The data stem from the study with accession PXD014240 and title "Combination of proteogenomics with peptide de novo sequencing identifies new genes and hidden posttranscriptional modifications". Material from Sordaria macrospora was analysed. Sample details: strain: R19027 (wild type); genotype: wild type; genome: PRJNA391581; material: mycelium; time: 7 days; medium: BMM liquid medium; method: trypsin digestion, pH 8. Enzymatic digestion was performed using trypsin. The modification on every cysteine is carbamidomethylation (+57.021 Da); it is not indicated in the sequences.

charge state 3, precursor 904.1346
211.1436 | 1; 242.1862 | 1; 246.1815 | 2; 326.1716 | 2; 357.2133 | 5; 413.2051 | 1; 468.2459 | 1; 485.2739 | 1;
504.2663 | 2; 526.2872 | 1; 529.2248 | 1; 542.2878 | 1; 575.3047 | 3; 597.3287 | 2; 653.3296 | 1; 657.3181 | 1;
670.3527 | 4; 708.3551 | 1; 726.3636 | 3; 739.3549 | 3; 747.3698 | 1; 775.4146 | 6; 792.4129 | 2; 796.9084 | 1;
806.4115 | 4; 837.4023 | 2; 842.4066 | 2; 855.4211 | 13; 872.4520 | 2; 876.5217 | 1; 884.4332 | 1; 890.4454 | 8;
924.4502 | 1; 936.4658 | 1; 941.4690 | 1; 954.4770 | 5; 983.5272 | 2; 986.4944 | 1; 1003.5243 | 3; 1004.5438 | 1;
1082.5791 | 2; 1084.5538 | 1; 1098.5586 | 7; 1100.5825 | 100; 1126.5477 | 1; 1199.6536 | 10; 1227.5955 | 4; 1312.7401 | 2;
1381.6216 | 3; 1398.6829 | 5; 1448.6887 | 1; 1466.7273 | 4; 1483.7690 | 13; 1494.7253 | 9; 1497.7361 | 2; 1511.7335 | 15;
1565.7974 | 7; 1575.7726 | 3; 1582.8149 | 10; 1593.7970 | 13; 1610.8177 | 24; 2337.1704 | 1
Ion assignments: y2 at 246.1815 | y4 at 504.2663 | y5 at 575.3047 | y7 at 775.4146 | y8 at 890.4454 | y9 at 1003.5243 | y10 at 1100.5825 | y11 at 1199.6536 | y12 at 1312.7401 | b2 at 242.1862 | b3 at 357.2133 | b4 at 485.2739 | b5 at 542.2878 | b6 at 670.3527 | b8 at 855.4211 | b9 at 983.5272 | b10 at 1098.5586 | b11 at 1227.5955 | b14 at 1511.7335 | b15 at 1610.8177 | y9-17 at 986.4944 | y10-18 at 1082.5791 | y22-17 at 2337.1704 | b4-17 at 468.2459 | b6-17 at 653.3296 | b13-17 at 1381.6216 | b14-17 at 1494.7253 | b14-18(2+) at 747.3698 | b15-17 at 1593.7970 | b15-18(2+) at 796.9084 | a15 at 1582.8149 | internal PI at 211.1436 | internal PID at 326.1716 | internal PIDS at 413.2051 | internal PIDSL at 526.2872 | internal PIDSLA at 597.3287
Leading candidate: KLDQGQGQKDEGNLVPIDSLAEEVK (99%)
Modifications: none
Elemental formula: C115H192N32O43
Theoretical neutral mass: 2709.3821 Da
Backbone bonds with an ion: 18 of 24
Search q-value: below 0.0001
Protein: Histidine--tRNA ligase, mitochondrial (SMACR_05873, A0A8S8ZJA7)
Taxon: Sordaria macrospora
Precursor neutral mass: 2709.382 Da
Stretches of unproven order: K1-L2, G7-Q8, G12-N13, S19-L20, V24-K25